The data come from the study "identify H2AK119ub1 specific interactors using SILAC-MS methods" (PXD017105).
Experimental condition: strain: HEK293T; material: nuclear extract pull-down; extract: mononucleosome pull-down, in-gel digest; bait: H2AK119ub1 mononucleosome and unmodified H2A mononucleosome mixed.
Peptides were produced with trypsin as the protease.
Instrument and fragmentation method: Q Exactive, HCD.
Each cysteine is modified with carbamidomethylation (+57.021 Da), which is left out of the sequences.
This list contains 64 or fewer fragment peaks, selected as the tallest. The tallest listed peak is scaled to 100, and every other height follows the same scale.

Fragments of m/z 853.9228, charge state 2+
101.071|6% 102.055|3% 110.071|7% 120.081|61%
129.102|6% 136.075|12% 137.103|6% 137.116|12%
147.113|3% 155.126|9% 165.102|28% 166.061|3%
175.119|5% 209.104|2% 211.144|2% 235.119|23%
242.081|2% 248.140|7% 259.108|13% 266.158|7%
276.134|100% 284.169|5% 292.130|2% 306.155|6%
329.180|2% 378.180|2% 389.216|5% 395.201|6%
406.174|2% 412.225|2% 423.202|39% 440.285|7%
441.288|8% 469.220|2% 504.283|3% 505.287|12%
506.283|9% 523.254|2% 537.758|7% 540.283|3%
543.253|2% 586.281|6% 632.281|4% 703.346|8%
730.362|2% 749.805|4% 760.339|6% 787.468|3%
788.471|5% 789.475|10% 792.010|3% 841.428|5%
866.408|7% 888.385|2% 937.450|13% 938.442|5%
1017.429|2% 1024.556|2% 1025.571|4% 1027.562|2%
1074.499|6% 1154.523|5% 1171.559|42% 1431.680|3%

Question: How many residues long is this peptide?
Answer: A total of 13 residues.

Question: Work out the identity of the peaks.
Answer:
- 155.13: y1
- 284.17: y2
- 412.23: y3
- 540.28: y4
- 703.35: y5
- 866.41: y6
- 937.45: y7
- 469.22: y7 2+
- 1074.50: y8
- 537.76: y8 2+
- 1171.56: y9
- 586.28: y9 2+
- 1431.68: y11
- 276.13: b2
- 423.20: b3
- 841.43: b7
- 137.12: y1-H2O
- 266.16: y2-H2O
- 523.25: y4-NH3
- 1154.52: y9-NH3
- 259.11: b2-NH3
- 406.17: b3-NH3
- 248.14: a2
- 395.20: a3
- 211.14: int. LP
- 235.12: int. PH
- 292.13: int. YQ
- 306.16: int. PHA
- 389.22: int. QFL
- 632.28: int. PHAYY
- 760.34: int. PHAYYQ
- 101.07: imm Q
- 102.06: imm E
- 110.07: imm H
- 120.08: imm F
- 136.08: imm Y

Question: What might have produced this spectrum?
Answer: {"FQFLPHAYYQQEK(+8.01)": 0.99}

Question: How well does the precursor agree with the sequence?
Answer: -2.0 ppm, based on a calculated m/z of 853.9245.

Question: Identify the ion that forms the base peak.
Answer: At m/z 276.134: b2, corresponding to the first 2 residues (FQ), charge 1+.